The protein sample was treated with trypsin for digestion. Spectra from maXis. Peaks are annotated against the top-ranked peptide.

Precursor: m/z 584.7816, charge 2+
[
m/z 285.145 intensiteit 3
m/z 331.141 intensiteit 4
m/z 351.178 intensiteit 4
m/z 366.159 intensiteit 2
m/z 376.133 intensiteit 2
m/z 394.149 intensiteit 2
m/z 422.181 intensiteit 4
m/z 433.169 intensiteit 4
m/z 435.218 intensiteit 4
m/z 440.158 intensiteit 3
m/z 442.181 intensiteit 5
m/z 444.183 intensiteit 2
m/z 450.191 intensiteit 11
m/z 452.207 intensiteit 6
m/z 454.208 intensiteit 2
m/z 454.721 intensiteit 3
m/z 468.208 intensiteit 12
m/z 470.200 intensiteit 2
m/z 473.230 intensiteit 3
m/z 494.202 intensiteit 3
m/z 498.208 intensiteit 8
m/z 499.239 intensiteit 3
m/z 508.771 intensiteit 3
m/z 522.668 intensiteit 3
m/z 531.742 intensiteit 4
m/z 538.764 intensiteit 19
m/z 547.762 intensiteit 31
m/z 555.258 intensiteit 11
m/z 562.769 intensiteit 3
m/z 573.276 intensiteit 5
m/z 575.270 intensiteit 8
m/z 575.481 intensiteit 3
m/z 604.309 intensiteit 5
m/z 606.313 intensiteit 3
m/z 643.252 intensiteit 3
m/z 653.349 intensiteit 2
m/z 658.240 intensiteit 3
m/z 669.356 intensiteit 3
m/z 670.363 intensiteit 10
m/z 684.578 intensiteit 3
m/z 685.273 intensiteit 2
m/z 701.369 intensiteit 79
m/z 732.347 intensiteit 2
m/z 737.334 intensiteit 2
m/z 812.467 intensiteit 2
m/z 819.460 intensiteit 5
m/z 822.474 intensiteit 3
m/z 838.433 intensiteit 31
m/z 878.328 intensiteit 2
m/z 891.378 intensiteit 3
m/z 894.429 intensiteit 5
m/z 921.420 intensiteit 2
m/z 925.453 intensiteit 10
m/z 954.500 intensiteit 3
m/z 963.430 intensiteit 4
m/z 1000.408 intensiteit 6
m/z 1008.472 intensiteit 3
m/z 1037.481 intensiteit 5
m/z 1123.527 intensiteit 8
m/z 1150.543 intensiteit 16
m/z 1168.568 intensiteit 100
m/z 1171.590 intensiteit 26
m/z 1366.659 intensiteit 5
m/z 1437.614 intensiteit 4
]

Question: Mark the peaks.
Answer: y5 (604.31), y6 +P (701.37), y7 +H (838.43), y8 +S (925.45), b2 +[Carbamidomethyl]-WS (331.14), b3 +H (468.21), y8-NH3++ (454.72), b3-H2O (450.19), prec (1168.57), int. PPSC[Carbamidomethyl]I (555.26)

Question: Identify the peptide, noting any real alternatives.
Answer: [Carbamidomethyl]-WSHPPSC[Carbamidomethyl]IK (fairly high)